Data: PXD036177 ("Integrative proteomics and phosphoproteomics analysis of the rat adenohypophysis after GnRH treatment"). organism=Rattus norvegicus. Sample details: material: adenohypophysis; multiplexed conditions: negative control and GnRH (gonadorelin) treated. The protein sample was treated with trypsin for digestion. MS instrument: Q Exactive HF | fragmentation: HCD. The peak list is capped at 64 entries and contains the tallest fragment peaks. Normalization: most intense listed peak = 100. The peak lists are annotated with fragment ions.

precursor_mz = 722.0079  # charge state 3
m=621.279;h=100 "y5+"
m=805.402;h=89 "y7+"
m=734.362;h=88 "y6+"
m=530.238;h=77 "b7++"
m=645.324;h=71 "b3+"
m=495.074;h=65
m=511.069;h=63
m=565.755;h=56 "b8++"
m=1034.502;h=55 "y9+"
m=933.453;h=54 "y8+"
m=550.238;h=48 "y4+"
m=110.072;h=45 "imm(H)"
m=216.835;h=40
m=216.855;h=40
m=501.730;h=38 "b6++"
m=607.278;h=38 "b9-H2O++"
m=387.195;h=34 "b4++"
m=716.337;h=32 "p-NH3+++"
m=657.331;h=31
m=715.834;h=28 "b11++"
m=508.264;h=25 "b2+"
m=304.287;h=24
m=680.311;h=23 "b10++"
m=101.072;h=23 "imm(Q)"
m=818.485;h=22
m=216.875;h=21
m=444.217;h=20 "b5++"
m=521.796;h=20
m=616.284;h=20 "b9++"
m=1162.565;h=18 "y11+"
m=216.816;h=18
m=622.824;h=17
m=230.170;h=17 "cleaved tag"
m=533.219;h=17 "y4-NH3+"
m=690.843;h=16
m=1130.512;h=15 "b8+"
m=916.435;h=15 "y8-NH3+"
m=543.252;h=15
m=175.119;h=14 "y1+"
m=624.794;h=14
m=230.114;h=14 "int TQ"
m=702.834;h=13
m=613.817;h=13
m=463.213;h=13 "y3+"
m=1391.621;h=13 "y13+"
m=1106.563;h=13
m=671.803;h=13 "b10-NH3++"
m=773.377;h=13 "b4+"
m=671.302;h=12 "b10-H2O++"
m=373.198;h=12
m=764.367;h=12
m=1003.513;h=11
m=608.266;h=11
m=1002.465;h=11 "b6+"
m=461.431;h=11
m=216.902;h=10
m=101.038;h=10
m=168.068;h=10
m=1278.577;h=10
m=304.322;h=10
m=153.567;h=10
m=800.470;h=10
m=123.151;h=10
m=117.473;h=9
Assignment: (tmt)-YDHQNDGATQALASC(cam)QR
P(correct): 0.99
Modified residues: a TMT 6/10/11-plex tag on the N-terminus and carbamidomethylation on C15
Elemental formula: C85[13C]4H139N28[15N]O32S
Monoisotopic mass: 2162.9966 Da
Mass error: +2.4 ppm
Share of listed intensity explained: 66%
Bond coverage: 14 of 16
Source protein: Protein ERGIC-53 (Lman1, Q62902)
Measured neutral mass: 2163.002 Da
Peptide ends: one end was not made by the enzyme
Order taken from the database: Y1-D2, C15-Q16